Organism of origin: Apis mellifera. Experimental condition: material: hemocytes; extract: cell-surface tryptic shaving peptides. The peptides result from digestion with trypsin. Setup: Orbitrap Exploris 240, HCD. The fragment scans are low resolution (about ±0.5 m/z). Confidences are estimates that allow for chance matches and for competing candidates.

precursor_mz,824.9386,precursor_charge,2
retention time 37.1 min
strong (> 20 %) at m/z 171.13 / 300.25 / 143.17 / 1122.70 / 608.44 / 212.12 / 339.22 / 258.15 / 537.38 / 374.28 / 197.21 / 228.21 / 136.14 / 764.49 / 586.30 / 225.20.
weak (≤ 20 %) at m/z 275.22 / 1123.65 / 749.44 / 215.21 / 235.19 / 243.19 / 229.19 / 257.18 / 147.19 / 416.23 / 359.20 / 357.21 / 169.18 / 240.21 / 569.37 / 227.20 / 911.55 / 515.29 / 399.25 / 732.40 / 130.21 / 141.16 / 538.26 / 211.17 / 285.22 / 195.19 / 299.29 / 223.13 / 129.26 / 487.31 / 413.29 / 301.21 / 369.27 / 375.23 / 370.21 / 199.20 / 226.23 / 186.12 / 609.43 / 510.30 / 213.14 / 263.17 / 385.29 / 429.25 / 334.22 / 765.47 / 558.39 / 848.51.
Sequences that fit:
  AVELNPNFGVAYVQK: firm
Mods: none | Elemental formula: C76H117N19O22 | Share of listed intensity explained: 46% | Backbone bonds with an ion: 11 of 14 | Source protein: Mitochondrial import receptor subunit TOM70 (726081, A0A7M7FYV5) | Organism: Apis mellifera | Observed mass: 1647.863 Da
Peak identities: 136.14 imm Y | 143.17 a2 | 147.19 y1 | 171.13 b2 | 257.18 y2-H2O | 275.22 y2 | 300.25 b3 | 374.28 y3 | 385.29 a4 | 413.29 b4 | 510.30 b5-NH3 | 537.38 y4 | 608.44 y5 | 609.43 y5 M+1 | 764.49 y7 | 765.47 y7 M+1 | 911.55 y8 | 1122.70 y10 | 1123.65 y10 M+1